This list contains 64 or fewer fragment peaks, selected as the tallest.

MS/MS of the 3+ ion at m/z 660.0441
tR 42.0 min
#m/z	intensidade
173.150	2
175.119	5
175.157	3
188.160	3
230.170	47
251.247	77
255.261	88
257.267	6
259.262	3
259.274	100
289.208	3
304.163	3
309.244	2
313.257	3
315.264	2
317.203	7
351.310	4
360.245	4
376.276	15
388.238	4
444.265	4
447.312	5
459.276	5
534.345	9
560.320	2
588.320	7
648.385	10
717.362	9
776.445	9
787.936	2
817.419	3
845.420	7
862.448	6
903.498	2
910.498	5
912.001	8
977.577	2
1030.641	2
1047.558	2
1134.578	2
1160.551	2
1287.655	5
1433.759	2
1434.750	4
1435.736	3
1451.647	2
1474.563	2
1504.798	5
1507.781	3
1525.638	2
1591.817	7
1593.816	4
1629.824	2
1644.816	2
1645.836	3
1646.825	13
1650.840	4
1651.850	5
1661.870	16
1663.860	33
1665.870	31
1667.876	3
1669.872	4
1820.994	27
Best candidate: (+229.16)-SAAEEQK(+229.16)QNSAK(+229.16), probability 90%
Modifications: a TMT 6/10/11-plex tag on the N-terminus, a TMT 6/10/11-plex tag on K7 and a TMT 6/10/11-plex tag on K12; Chemical formula: C75[13C]12H147N20[15N]3O28; Monoisotopic mass: 1977.1100 Da; Share of listed intensity explained: 22%; Backbone bonds with an ion: 11 of 11; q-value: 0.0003; Source protein: Microtubule-associated protein Jupiter (MGAL_10B036561, A0A8B6CE16); Location: 396-407; Organism: Mytilus galloprovincialis; Precursor neutral mass: 1977.110 Da; Residues whose order the peaks leave open: none
Fragment ions: 230.17 [intact tag] | 376.28 [y1] | 648.39 [y4] | 717.36 [b5] | 776.45 [y5] | 534.35 [y3] | 588.32 [b4] | 317.20 [b1] | 845.42 [b6] | 447.31 [y2] | 459.28 [b3] | 388.24 [b2] | 360.25 [a2] | 289.21 [a1] | 817.42 [a6] | 560.32 [a4]

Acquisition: Sample origin: Mytilus galloprovincialis. Recorded for this sample: run type: fraction series; material: gills; mixed conditions: control, solvent control (acetone) and TDCPP 10 µg/L at 7 and 28 days; extract: high pH reversed-phase peptide fraction; fraction: fraction 4. Enzyme: trypsin. Data were collected on LTQ Orbitrap Elite.